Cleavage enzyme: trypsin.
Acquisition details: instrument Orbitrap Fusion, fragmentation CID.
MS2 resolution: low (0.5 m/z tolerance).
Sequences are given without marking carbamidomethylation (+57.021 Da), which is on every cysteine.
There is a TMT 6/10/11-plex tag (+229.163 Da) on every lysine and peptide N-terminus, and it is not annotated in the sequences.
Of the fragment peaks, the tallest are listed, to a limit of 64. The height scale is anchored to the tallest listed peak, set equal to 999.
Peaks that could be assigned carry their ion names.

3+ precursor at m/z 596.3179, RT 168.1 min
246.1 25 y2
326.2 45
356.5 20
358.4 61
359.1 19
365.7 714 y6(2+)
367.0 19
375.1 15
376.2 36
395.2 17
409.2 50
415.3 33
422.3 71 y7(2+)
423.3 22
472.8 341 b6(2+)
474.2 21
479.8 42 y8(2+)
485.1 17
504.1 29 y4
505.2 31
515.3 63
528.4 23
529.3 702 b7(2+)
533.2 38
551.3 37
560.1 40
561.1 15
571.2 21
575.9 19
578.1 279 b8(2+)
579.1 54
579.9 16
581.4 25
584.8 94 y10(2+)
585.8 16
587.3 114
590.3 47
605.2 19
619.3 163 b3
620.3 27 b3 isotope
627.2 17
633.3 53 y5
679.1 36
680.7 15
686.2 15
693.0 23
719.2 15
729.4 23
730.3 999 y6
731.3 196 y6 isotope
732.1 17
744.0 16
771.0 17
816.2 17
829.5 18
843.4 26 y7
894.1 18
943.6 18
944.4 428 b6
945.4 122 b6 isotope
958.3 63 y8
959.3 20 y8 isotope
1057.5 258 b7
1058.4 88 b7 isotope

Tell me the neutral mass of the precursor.
1785.932 Da, which is the difference m/z − 1.00728 multiplied by 3.

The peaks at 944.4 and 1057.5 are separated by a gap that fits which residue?
A difference of 113.1 is observed; it matches leucine or isoleucine (L/I), residue mass 113.1.

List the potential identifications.
FELPLDIPEEEAR
Reliability: high, 99%

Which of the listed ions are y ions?
y2, y4, y5, y6, y7, y8 and y10.

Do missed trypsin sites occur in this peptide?
No, none.

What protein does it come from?
Protein unc-13 homolog A (UNC13A, Q9UPW8), residues 127 to 139.

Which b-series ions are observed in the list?
b3, b6, b7 and b8.